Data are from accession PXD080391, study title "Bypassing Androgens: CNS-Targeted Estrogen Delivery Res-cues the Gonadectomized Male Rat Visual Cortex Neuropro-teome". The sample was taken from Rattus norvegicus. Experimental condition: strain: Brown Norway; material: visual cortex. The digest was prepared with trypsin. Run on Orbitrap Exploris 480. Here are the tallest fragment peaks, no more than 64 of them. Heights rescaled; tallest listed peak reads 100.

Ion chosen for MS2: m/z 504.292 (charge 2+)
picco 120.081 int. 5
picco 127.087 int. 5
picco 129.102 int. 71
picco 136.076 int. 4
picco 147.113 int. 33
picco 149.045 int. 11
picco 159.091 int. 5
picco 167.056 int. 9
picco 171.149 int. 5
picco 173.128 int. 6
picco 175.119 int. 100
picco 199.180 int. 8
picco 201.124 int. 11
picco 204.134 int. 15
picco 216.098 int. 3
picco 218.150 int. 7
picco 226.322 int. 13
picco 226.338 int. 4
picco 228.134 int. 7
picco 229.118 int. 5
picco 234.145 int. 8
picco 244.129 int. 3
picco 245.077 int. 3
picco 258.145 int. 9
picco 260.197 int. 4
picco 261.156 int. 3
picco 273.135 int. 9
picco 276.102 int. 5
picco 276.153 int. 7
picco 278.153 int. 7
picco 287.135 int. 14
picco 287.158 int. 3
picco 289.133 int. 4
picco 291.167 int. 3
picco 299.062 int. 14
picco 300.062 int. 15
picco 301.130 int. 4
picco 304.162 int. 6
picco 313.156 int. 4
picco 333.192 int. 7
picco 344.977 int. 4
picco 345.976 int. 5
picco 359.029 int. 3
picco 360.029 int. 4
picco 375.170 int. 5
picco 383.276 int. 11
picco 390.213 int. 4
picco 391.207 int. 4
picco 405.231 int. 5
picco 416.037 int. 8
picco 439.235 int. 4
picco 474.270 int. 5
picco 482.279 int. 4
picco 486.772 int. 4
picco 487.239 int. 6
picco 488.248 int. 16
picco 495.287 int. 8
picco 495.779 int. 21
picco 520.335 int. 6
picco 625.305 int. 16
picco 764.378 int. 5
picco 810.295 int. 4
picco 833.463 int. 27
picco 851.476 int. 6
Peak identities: 175.119 y1 +R | 488.248 y4 +PTD | 625.305 y5 +H | 313.156 y5++ | 391.207 y6++ +R | 383.276 b3 +LLR | 520.335 b4 +H | 833.463 b7 +PTD | 764.378 y6-NH3 | 439.235 y7-NH3++ | 199.180 a2 | 495.287 precursor-H2O++ | 495.779 precursor-NH3++
Candidate: LLRHPTDR - 95%
Mods: none; Formula: C43H74N16O12; Theoretical neutral mass: 1006.5672 Da; Share of listed intensity explained: 36%; Backbone bonds with an ion: 4 of 7; Precursor neutral mass: 1006.569 Da